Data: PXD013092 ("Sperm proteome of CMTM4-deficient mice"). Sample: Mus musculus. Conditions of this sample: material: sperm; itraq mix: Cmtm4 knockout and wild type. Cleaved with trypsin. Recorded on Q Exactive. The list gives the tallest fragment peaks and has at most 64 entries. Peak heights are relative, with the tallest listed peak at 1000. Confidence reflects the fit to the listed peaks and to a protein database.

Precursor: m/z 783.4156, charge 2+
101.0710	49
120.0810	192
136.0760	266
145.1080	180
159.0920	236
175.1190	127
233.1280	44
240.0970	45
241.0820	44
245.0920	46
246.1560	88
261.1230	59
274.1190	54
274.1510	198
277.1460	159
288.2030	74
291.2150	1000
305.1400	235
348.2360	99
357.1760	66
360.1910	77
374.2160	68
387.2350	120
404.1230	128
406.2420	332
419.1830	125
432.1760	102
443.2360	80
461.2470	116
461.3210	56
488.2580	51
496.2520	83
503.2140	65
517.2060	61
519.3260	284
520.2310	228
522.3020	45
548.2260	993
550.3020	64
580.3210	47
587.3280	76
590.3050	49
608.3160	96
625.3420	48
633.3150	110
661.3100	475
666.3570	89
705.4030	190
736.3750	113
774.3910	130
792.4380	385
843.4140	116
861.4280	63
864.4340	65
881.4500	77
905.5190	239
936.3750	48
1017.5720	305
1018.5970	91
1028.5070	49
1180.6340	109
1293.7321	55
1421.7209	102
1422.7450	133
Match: (itraq4)-C(cam)NEIISWLDK(itraq4)
Confidence: 0.99
Modified residues: an iTRAQ 4-plex tag on the N-terminus, carbamidomethylation on C1 and an iTRAQ 4-plex tag on K10; Chemical formula: C64[13C]6H112N16[15N]2O20S; Intensity explained: 59%; Backbone bonds with an ion: 9 of 9; Protein match: Heat shock cognate 71 kDa protein (Hspa8, P63017); Protein positions: 574-583; Observed mass: 1564.817 Da; Stretches of unproven order: none
Peak labels: 145.1080: whole tag | 159.0920: imm(W) | 274.1190: int. SW | 277.1460: a1 | 291.2150: y1 | 305.1400: b1 | 357.1760: int. NEI | 406.2420: y2 | 419.1830: b2 | 519.3260: y3 | 520.2310: a3 | 548.2260: b3 | 633.3150: a4 | 661.3100: b4 | 705.4030: y4 | 774.3910: b5 | 792.4380: y5 | 843.4140: b6-H2O | 861.4280: b6 | 905.5190: y6 | 1018.5970: y7